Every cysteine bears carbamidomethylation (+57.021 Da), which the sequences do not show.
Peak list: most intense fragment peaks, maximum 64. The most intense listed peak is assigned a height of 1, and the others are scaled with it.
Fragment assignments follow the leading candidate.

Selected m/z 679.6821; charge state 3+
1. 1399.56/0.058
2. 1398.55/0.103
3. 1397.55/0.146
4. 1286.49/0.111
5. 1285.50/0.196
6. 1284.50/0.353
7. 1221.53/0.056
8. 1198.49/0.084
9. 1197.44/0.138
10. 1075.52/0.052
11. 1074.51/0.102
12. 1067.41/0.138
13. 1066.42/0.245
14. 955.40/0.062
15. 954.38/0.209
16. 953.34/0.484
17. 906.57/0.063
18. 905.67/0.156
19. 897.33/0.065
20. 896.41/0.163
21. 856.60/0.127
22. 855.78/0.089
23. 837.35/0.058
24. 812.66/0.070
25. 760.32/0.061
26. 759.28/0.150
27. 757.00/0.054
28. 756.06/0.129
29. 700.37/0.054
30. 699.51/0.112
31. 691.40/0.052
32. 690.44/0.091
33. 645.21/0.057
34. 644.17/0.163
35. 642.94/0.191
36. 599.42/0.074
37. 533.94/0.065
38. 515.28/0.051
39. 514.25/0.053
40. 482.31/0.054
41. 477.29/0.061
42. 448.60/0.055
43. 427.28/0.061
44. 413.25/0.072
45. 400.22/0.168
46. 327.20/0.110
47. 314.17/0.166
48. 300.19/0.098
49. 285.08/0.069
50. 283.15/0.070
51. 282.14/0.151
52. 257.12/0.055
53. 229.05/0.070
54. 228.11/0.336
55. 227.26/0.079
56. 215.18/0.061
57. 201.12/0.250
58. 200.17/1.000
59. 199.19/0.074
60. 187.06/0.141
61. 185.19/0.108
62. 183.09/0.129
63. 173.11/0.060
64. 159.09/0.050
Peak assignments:
* 185.19 = y1
* 400.22 = y3
* 759.28 = y6
* 896.41 = y7
* 448.60 = y7++
* 953.34 = y8
* 1066.42 = y9
* 1197.44 = y10
* 599.42 = y10++
* 1284.50 = y11
* 642.94 = y11++
* 1397.55 = y12
* 699.51 = y12++
* 756.06 = y13++
* 855.78 = y15++
* 905.67 = y16++
* 228.11 = b2
* 327.20 = b3
* 690.44 = y12-H2O++
* 200.17 = a2
* 760.32 = y6 iso1
* 897.33 = y7 iso1
* 954.38 = y8 iso1
* 1067.41 = y9 iso1
* 1198.49 = y10 iso1
* 1285.50 = y11 iso1
* 1398.55 = y12 iso1
Suggested sequence: NIVSLLLSMLGHDEDNTR(+10) (0.99)
Mods: a heavy SILAC label on R18; Molecular formula: C79[13C]6H143N21[15N]4O30S; Precursor error: +0.4 ppm; Protein: Stalled ribosome sensor GCN1 (GCN1, Q92616); Location: 2426-2443

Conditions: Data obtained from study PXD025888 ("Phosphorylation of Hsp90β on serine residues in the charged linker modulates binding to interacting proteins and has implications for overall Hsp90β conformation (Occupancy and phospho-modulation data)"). The sample was taken from Homo sapiens. The instrument was Orbitrap Fusion. Fragment masses are of low resolution, good to about 0.5 m/z.